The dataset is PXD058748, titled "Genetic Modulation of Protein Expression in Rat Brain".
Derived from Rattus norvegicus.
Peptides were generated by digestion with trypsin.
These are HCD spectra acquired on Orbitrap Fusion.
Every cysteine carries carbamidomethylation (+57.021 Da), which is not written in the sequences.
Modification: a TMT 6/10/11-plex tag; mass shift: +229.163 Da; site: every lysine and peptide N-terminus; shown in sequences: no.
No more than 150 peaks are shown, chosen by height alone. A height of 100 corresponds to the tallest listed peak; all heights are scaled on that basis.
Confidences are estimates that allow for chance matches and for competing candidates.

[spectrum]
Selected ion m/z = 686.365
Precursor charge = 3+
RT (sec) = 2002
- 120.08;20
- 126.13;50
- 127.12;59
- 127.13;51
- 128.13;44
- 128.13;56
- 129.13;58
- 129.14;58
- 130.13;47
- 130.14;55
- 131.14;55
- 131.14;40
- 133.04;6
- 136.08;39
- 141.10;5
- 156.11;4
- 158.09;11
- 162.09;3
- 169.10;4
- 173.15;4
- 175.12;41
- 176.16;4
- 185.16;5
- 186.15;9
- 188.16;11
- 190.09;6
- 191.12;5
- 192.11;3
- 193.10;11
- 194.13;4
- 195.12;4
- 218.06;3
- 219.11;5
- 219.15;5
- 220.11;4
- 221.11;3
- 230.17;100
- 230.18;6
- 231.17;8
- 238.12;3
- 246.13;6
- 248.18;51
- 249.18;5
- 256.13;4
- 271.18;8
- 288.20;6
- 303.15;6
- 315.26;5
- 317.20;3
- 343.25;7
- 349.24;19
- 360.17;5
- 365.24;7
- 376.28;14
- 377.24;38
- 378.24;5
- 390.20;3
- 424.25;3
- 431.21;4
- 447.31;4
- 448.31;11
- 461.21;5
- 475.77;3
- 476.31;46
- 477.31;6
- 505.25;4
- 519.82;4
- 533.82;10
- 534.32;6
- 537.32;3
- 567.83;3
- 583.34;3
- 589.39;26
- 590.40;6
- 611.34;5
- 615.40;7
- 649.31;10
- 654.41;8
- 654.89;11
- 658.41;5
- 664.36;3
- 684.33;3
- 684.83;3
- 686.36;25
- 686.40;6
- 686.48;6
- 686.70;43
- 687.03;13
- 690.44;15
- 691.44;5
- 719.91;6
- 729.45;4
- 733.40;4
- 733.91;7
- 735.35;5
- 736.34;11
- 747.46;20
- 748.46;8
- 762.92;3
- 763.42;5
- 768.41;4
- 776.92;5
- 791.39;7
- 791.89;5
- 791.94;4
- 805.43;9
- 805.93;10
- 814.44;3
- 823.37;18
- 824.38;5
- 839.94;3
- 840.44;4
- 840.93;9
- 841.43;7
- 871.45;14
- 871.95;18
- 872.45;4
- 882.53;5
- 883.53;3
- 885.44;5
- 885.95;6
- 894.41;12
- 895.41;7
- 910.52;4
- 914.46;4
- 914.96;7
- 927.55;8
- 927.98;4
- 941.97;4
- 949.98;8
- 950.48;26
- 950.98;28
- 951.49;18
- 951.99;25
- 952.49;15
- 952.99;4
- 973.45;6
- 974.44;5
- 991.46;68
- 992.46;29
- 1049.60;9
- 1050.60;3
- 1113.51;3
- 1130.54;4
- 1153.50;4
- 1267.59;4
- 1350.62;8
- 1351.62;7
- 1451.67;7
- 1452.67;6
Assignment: FVLTGYRPASSGSGCLR
Confidence: secure
Other possibilities: none
Explained intensity: 73% | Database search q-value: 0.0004 | Source protein: Progestin and adipoQ receptor family member IV (Paqr4, A0A8I6A5M9) | Position in protein: 24-40 | Precursor neutral mass: 2056.073 Da | Order not shown by the fragments: none
Peak annotations: 230.17 is tag ion | 991.46 is y(10) | 127.12 is tag reporter | 129.13 is tag reporter | 129.14 is tag reporter | 128.13 is tag reporter | 130.14 is tag reporter | 131.14 is tag reporter | 127.13 is tag reporter | 126.13 is tag reporter | 130.13 is tag reporter | 476.31 is b(2) | 128.13 is tag reporter | 686.70 is parent³⁺ iso1 | 175.12 is y(1) | 131.14 is tag reporter | 136.08 is Imm-Y | 377.24 is b(1) | 992.46 is y(10) iso1 | 589.39 is b(3) | 686.36 is parent³⁺ | 747.46 is b(5) | 120.08 is Imm-F | 349.24 is a(1) | 823.37 is y(8) | 690.44 is b(4) | 687.03 is parent³⁺ iso2 | 894.41 is y(9) | 158.09 is y(1)-NH3 | 448.31 is a(2) | 736.34 is y(7) | 649.31 is y(6) | 533.82 is b(7)²⁺ | 805.93 is b(14)²⁺ iso1 | 1049.60 is b(7)-NH3 | 840.93 is y(16)²⁺ | 805.43 is b(14)²⁺ | 231.17 is tag ion iso1 | 1350.62 is y(13)-NH3 | 748.46 is b(5) iso1 | 271.18 is y(2)-NH3 | 791.39 is y(15)²⁺ | 1351.62 is y(13)-NH3 iso1 | 841.43 is y(16)²⁺ iso1 | 1451.67 is y(14)-NH3 | 895.41 is y(9) iso1 | 1452.67 is y(14)-NH3 iso1 | 973.45 is y(10)-H2O | 133.04 is Imm-C(cam) | 885.95 is b(15)²⁺ iso1 | 534.32 is b(7)²⁺ iso1 | 477.31 is b(2) iso1 | 590.40 is b(3) iso1 | 288.20 is y(2) | 141.10 is internal PA-CO | 882.53 is a(6) | 776.92 is b(13)²⁺ | 378.24 is b(1) iso1 | 824.38 is y(8) iso1 | 691.44 is b(4) iso1 | 791.89 is y(15)²⁺ iso1 | 885.44 is b(15)²⁺ | 169.10 is internal PA | 729.45 is b(5)-H2O | 505.25 is y(4) | 256.13 is internal PAS | 733.40 is b(12)²⁺ | 910.52 is b(6) | 1130.54 is y(11)-NH3 | 431.21 is y(3)-NH3 | 1050.60 is b(7)-NH3 iso1 | 883.53 is a(6) iso1 | 684.83 is y(13)²⁺ iso1 | 218.06 is internal GC | 238.12 is internal PAS-H2O | 684.33 is y(13)²⁺